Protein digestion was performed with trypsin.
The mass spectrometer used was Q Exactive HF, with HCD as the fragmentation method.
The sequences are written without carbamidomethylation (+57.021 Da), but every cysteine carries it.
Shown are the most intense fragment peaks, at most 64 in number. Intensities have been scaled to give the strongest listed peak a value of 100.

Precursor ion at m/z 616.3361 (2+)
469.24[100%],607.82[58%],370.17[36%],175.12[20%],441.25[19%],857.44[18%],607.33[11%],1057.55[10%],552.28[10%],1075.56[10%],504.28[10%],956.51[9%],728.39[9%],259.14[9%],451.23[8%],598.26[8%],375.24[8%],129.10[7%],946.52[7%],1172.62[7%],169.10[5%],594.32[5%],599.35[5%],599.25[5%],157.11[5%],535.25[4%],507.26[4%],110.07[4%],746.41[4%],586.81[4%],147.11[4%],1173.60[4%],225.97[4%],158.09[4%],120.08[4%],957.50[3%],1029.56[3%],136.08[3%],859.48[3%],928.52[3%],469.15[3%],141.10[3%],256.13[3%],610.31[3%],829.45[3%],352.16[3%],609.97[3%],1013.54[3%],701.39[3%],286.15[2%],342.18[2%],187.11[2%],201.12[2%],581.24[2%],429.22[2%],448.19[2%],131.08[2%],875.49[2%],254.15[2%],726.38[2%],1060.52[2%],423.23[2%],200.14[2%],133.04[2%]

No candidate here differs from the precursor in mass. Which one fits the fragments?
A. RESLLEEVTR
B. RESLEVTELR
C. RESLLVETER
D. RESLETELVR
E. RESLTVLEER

The answer is A.

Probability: 99%
Marked peaks: 157.11 is y1-H2O, 158.09 is y1-NH3, 175.12 is y1, 201.12 is internal SL, 259.14 is y2-NH3, 286.15 is b2, 375.24 is y3, 429.22 is b7++, 469.24 is b4-NH3, 504.28 is y4, 599.35 is b5, 607.33 is prec-H2O++, 607.82 is prec-NH3++, 728.39 is b6, 746.41 is y6, 829.45 is a7, 857.44 is b7, 859.48 is y7, 928.52 is y8-H2O, 946.52 is y8, 956.51 is b8, 1029.56 is a9, 1057.55 is b9, 1075.56 is y9